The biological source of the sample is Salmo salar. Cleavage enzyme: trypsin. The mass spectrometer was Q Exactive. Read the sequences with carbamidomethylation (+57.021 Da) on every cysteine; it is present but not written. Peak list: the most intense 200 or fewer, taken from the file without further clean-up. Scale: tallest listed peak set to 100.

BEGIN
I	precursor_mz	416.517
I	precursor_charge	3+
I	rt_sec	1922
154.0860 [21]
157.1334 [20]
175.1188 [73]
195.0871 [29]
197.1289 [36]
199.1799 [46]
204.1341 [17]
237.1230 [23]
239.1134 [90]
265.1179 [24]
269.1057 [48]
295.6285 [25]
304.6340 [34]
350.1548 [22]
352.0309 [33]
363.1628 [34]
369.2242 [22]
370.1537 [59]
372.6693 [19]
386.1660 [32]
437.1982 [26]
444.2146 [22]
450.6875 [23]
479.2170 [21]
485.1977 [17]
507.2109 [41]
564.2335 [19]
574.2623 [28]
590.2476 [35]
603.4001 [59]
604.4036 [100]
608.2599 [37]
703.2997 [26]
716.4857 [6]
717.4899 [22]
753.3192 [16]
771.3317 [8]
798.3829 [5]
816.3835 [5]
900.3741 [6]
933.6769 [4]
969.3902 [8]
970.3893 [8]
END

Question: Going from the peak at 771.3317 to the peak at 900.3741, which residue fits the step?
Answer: With a residue mass of 129.0426, glutamate (E) matches the gap of 129.0424.

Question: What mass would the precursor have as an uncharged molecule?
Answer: Result 1246.529 Da; calc: (m/z − 1.00728) × 3.

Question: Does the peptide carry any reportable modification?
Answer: No reportable modification.

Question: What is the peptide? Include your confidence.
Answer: THMHTYESEI
Confidence: 99%

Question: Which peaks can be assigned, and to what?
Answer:
- b2, 239.1134
- b3, 370.1537
- b4, 507.2109
- b5, 608.2599
- b5-H2O, 590.2476
- b5(2+), 304.6340
- b6(2+), 386.1660
- b5-H2O(2+), 295.6285
- b7(2+), 450.6875
- a4, 479.2170
- b8-H2O(2+), 485.1977
- b6-H2O, 753.3192
- b6, 771.3317
- b8-H2O M+1, 970.3893
- b8-H2O, 969.3902
- b7, 900.3741